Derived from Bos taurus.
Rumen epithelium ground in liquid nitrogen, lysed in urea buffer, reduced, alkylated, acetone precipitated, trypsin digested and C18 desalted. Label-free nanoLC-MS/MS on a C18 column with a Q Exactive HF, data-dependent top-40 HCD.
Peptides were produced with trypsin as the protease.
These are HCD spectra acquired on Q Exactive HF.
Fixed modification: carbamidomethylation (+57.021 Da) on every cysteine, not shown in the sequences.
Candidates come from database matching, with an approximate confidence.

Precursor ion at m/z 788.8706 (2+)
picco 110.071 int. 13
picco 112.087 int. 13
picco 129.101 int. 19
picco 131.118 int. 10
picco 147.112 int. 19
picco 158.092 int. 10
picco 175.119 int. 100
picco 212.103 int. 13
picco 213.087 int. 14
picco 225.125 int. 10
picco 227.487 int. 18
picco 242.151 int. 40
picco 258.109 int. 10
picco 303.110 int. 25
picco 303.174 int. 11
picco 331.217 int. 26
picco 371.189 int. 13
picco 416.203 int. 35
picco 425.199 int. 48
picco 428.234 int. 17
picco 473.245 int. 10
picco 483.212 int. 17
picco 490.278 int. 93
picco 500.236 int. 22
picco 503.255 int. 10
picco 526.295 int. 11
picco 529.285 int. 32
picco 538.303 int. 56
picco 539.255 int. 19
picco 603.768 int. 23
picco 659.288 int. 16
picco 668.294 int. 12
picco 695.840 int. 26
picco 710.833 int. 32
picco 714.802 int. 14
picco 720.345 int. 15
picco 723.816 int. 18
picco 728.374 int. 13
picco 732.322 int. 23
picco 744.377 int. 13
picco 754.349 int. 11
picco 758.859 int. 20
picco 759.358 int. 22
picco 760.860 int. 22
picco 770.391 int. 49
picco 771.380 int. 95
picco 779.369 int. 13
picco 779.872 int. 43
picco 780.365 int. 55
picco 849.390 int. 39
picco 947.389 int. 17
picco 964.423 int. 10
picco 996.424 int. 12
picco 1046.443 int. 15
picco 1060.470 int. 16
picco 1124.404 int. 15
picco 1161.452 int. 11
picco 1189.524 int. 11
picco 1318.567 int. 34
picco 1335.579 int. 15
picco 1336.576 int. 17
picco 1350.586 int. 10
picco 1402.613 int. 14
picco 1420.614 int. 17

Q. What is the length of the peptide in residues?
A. 12 amino acid residues.

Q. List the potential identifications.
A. IQEELDEEMERR - 99%

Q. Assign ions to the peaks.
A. 112.09 R-NH3 immonium; 158.09 y1-NH3; 175.12 y1; 225.13 b2-NH3; 242.15 b2; 258.11 QE internal; 331.22 y2; 371.19 b3; 425.20 y6++; 483.21 b4-NH3; 500.24 b4; 539.26 y8++; 603.77 y9++; 659.29 y10-H2O++; 668.29 y10++; 720.35 y5; 723.82 y11-NH3++; 732.32 y11++; 779.87 precursor-H2O++; 780.37 precursor-NH3++; 849.39 y6; 947.39 y7-NH3; 964.42 y7; 1060.47 y8-NH3; 1189.52 y9-NH3; 1318.57 y10-NH3; 1335.58 y10; 1336.58 y10 13C; 1402.61 b11

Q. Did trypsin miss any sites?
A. Yes: after R11 (1 in all).

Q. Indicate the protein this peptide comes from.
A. Periplakin (PPL, F1N2K8), residues 1007 to 1018.